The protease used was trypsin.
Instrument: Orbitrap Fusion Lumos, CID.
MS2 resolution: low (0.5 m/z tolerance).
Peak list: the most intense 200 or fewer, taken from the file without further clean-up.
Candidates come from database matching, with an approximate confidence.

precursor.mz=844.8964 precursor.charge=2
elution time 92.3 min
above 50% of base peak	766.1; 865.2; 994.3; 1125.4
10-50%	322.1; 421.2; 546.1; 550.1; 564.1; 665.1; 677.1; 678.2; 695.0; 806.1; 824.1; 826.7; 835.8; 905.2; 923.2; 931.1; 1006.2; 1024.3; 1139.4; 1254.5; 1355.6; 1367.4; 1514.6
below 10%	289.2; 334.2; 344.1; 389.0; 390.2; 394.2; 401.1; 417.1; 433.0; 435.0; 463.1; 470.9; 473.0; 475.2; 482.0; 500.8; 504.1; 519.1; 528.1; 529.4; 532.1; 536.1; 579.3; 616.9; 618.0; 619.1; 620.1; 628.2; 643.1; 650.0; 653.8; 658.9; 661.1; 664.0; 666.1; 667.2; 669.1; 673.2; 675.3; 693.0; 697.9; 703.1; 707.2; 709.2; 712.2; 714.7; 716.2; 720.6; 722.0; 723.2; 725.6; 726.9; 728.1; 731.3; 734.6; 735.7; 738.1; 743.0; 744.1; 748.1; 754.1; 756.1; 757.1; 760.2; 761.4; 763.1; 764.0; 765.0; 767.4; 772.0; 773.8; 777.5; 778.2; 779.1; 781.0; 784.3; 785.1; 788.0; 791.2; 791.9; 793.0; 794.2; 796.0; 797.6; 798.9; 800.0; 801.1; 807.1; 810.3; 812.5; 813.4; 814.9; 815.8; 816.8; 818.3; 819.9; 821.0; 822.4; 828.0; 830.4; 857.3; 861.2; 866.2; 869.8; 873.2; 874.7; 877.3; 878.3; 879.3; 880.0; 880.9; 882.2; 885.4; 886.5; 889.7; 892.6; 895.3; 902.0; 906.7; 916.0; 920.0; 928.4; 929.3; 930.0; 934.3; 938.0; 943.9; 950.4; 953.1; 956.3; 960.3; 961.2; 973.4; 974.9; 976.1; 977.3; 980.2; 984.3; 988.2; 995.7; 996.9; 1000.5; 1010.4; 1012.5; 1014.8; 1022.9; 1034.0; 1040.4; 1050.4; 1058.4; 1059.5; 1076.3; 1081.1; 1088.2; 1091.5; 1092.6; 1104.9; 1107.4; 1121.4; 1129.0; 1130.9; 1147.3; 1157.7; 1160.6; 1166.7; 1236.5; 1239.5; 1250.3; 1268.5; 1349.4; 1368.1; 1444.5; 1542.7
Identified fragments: 322.1 [y2+ +FR], 421.2 [y3+ +V], 550.1 [y4+ +E], 665.1 [y5+ +D], 766.1 [y6+ +T], 865.2 [y7+ +V], 994.3 [y8+ +E], 1125.4 [y9+ +M], 1254.5 [y10+ +E], 1355.6 [y11+ +T], 435.0 [b4+], 564.1 [b5+ +E], 695.0 [b6+ +M], 824.1 [b7+ +E], 923.2 [b8+ +V], 1024.3 [b9+ +T], 1139.4 [b10+ +D], 1268.5 [b11+ +E], 1367.4 [b12+ +V], 532.1 [y4-H2O+], 1107.4 [y9-H2O+], 417.1 [b4-H2O+], 546.1 [b5-H2O+], 677.1 [b6-H2O+], 806.1 [b7-H2O+], 905.2 [b8-H2O+], 1006.2 [b9-H2O+], 1250.3 [b11-H2O+], 1349.4 [b12-H2O+], 536.1 [a5+], 835.8 [prec-H2O++], 666.1 [y5+ 13C], 807.1 [b7-H2O+ 13C], 866.2 [y7+ 13C]
Ranked matches:
1. YGLTEMEVTDEVFR, 99%
PTMs: none
Elemental formula: C74H113N17O26S
Monoisotopic mass: 1687.7763 Da
Precursor error: +1.1 ppm
Matched intensity: 56%
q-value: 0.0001
Neutral mass: 1687.778 Da
Residues the ladder does not order: Y1-L3, F13-R14